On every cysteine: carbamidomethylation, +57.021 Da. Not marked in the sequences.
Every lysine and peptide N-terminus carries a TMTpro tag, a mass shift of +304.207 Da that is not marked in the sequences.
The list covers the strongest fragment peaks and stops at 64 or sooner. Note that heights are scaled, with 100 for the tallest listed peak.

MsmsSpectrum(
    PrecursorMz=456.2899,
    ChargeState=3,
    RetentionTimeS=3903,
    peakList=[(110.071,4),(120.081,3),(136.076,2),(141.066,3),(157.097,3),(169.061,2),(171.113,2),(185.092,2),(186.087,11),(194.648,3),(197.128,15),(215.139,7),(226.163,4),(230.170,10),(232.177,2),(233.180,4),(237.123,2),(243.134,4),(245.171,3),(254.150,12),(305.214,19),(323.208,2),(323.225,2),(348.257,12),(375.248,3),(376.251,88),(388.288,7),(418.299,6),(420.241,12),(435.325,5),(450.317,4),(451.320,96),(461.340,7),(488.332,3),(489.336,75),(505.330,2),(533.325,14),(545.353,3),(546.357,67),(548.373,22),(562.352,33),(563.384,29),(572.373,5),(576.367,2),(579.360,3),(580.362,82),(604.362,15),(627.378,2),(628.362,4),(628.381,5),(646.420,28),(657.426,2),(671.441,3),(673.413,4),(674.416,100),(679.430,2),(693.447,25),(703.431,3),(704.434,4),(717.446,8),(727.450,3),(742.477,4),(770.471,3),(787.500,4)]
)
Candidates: {"ALGQLEK": 0.99}
Modifications: only the fixed ones
Formula: C49[13C]14H109N11[15N]4O17
Calculated monoisotopic mass: 1365.8477 Da
Precursor error: +0.1 ppm
Cleavages seen: 6 of 6
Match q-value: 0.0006
From protein: Spliceosome associated factor 3, U4/U6 recycling protein (Sart3, D3ZAS8)
Order not fixed by the main ion series: none
Matched peaks: y1 at 451.32, y1++ at 226.16, y2 at 580.36, y3 at 693.45, b1 at 376.25, b2 at 489.34, b3 at 546.36, b4 at 674.42, b5 at 787.50, y2-H2O at 562.35, b5-NH3 at 770.47, a1 at 348.26, a2 at 461.34, a4 at 646.42, int(LG) at 171.11, int(GQ) at 186.09, int(LE-CO) at 215.14, int(LE) at 243.13, cleaved tag at 305.21

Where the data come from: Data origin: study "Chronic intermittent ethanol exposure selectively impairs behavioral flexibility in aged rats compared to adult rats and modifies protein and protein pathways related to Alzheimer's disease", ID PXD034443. Sampled organism(s): Rattus norvegicus. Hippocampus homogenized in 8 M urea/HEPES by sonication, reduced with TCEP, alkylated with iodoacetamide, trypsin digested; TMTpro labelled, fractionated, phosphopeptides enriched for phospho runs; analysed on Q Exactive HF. Recorded for this sample: material: hippocampus; time: young adult (8 weeks old at start); tmt mix: ethanol gavage and water gavage rats; fraction: 8. Enzymatic digestion was performed using trypsin. Data acquired on Q Exactive HF.